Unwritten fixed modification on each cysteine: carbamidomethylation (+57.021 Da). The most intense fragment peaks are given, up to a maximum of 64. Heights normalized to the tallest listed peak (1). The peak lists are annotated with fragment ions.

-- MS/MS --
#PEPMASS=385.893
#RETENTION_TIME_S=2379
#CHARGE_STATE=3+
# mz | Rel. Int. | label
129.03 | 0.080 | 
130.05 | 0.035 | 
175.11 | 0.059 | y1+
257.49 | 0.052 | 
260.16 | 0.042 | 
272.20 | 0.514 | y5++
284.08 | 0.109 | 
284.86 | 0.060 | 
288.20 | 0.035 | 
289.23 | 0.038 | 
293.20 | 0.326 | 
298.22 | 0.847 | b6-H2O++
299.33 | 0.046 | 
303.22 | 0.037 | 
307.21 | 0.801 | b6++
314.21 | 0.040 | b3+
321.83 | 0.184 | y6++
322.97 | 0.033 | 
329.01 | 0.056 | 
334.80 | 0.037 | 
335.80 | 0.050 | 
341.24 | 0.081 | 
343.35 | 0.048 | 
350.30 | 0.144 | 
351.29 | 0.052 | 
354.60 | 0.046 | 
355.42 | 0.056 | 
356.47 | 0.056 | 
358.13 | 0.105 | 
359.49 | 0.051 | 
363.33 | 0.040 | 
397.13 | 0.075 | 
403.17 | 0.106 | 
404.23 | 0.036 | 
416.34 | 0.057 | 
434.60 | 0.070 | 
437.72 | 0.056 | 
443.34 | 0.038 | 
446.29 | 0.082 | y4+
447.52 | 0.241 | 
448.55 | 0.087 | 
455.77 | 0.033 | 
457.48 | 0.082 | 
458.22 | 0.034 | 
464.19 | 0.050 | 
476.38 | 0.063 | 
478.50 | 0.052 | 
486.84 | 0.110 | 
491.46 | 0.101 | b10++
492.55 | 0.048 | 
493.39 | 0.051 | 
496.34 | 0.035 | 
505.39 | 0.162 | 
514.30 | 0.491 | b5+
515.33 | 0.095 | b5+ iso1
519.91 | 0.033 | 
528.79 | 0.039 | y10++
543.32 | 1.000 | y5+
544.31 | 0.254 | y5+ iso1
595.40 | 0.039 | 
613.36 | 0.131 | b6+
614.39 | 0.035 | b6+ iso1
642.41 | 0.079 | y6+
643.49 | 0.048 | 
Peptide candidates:
  VTLLSVPEAAR: more likely than not
  (+42.01)-MNKAGVPKLR: less likely
Different peptides fit this precursor.
Neutral mass: 1154.657 Da

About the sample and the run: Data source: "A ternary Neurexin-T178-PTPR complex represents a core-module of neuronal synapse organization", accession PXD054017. The study covers Mus musculus and Rattus norvegicus. The sample: material: brain membrane fraction; treatment: affinity purification with anti-RTN4R; method: Orbitrap Elite, CID top10. Proteins were subjected to digestion with trypsin. MS2 resolution: low (0.5 m/z tolerance).